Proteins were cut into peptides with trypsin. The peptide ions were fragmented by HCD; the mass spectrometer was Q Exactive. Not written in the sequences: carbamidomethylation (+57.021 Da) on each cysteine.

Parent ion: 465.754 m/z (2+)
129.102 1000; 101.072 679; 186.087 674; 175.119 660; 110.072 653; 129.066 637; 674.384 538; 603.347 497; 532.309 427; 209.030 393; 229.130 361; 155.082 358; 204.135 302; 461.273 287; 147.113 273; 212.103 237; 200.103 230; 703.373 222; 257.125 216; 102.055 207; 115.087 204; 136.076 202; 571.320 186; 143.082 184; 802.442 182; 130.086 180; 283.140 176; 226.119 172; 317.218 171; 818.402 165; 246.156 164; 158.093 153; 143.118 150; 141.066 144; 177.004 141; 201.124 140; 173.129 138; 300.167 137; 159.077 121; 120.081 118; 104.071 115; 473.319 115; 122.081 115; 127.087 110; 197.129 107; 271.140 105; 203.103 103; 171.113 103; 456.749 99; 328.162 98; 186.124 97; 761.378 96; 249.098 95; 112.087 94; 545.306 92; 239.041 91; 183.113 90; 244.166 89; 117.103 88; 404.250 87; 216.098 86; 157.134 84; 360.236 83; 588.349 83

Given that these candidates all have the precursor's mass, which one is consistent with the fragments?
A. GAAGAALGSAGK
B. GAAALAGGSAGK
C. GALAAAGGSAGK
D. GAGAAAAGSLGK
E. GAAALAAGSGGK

The answer is D.

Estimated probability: 0.99
Fragment assignments:
y1 +K 147.11
y2 +G 204.14
y3 +L 317.22
y4 +S 404.25
y5 +G 461.27
y6 +A 532.31
y7 +A 603.35
y8 +A 674.38
y10 +GA 802.44
b2 +GA 129.07
b3 +G 186.09
b4 +A 257.13
b5 +A 328.16
y1-H2O 129.10
y1-NH3 130.09
y2-H2O 186.12
a2 101.07
a3 158.09
a4 229.13
a5 300.17
precursor-H2O 2+ 456.75
AGA internal 200.10
AGS internal 216.10
AGAA internal 271.14